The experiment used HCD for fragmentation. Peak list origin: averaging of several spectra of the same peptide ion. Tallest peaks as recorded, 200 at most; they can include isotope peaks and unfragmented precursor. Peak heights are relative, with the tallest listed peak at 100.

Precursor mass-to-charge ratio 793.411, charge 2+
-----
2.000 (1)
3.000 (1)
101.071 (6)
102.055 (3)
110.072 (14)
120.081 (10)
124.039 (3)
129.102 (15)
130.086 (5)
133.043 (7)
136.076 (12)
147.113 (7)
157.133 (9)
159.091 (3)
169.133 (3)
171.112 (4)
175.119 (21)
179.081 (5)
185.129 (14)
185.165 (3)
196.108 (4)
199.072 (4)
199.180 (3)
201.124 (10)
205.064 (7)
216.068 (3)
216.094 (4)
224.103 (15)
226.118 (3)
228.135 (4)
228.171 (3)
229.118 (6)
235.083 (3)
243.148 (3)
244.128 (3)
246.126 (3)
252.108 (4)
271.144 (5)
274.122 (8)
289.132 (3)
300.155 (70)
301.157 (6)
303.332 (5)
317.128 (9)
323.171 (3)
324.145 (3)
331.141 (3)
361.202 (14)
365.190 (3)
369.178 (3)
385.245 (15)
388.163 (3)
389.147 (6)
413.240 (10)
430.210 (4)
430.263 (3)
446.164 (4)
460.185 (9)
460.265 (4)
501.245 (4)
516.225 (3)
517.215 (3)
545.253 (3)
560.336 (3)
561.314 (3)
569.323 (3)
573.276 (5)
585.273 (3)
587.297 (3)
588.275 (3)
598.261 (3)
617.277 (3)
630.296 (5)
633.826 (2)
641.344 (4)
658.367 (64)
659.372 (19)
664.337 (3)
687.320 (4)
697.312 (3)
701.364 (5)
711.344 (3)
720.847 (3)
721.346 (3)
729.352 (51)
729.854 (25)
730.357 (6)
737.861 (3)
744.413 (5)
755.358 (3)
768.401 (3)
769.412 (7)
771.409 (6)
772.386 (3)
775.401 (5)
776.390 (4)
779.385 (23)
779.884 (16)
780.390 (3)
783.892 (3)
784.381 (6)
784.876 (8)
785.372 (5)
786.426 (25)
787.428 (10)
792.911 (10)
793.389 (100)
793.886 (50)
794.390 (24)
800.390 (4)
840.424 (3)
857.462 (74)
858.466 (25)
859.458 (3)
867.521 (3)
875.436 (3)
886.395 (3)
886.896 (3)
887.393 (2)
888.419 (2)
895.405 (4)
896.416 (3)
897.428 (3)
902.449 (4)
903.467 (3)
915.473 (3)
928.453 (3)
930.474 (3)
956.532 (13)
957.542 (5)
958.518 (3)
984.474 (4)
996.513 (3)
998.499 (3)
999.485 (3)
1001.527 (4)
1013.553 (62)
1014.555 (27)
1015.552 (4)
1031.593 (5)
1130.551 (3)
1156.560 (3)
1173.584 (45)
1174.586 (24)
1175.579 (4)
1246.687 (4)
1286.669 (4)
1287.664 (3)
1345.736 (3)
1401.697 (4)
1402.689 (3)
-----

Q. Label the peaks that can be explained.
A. 175.119 y1, 361.202 y2, 460.265 y3, 561.314 y4, 658.367 y5, 786.426 y6, 857.462 y7, 956.532 y8, 1013.553 y9, 1173.584 y10, 587.297 y10 2+, 1286.669 y11, 1401.697 y12, 185.129 b2, 300.155 b3, 413.240 b4, 573.276 b5, 630.296 b6, 928.453 b9, 641.344 y5-NH3, 1156.560 y10-NH3, 711.344 b7-H2O, 157.133 a2, 385.245 a4, 171.112 internal VA, 201.124 internal TV, 226.118 internal QP, 228.135 internal GVA, 229.118 internal DL, 246.126 internal LC[Carbamidomethyl]-CO, 274.122 internal LC[Carbamidomethyl], 317.128 internal C[Carbamidomethyl]GV, 331.141 internal LC[Carbamidomethyl]G, 388.163 internal C[Carbamidomethyl]GVA, 389.147 internal DLC[Carbamidomethyl], 430.210 internal LC[Carbamidomethyl]GV, 446.164 internal DLC[Carbamidomethyl]G, 460.185 internal ADLC[Carbamidomethyl], 101.071 immonium Q, 133.043 immonium C(cam), 159.091 immonium W, 301.157 b3 isotope, 659.372 y5 isotope, 787.428 y6 isotope, 858.466 y7 isotope, 859.458 y7 2nd isotope, 957.542 y8 isotope, 1014.555 y9 isotope, 1015.552 y9 2nd isotope, 1174.586 y10 isotope, 1175.579 y10 2nd isotope, 1287.664 y11 isotope, 1402.689 y12 isotope

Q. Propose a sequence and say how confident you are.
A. LADLC[Carbamidomethyl]GVAQPTVWR
Estimated confidence: confident

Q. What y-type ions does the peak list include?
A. y1, y2, y3, y4, y5, y6, y7, y8, y9, y10, y11 and y12.